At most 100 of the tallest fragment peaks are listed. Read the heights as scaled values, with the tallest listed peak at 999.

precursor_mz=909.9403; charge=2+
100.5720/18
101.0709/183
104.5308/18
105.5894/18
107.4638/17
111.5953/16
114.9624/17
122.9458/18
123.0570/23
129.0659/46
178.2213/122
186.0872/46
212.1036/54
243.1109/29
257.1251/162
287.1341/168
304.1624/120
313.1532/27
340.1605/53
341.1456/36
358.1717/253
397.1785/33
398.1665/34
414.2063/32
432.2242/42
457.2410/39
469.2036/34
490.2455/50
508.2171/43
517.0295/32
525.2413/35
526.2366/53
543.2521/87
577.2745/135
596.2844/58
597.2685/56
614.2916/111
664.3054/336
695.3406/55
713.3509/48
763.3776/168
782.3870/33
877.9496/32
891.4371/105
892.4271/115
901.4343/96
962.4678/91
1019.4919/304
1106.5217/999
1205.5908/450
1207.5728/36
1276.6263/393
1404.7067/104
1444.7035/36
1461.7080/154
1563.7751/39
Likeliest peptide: AGQTGQAVSGAQVSSWRE
Certainty: near certain, 99%
Other candidates: none
Mods: none; Chemical formula: C75H119N25O28; Calculated mass: 1817.8656 Da; Observed mass: 1817.866 Da; Cleavage: one end was not made by the enzyme
Identified fragments:
a2 101.0709
b2 129.0659
internal GQ 186.0872
b3 257.1251
y2-17 287.1341
y2 304.1624
b4-18 340.1605
b4-17 341.1456
b4 358.1717
b5-18 397.1785
b5-17 398.1665
y3 490.2455
b6-18 525.2413
b6 543.2521
y4 577.2745
b7-18 596.2844
b7-17 597.2685
b7 614.2916
y5 664.3054
b8-18 695.3406
b8 713.3509
y6 763.3776
b9-18 782.3870
y7 891.4371
y7 isotope 892.4271
precursor-17^2 901.4343
y8 962.4678
y9 1019.4919
y10 1106.5217
y11 1205.5908
y12 1276.6263
y14 1461.7080

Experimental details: Experimental condition: run type: standard; material: synthetic tryptic peptide pool. The fragmentation method was HCD, and the measurements were made on Orbitrap Fusion ETD. Origin: chemical peptide synthesis.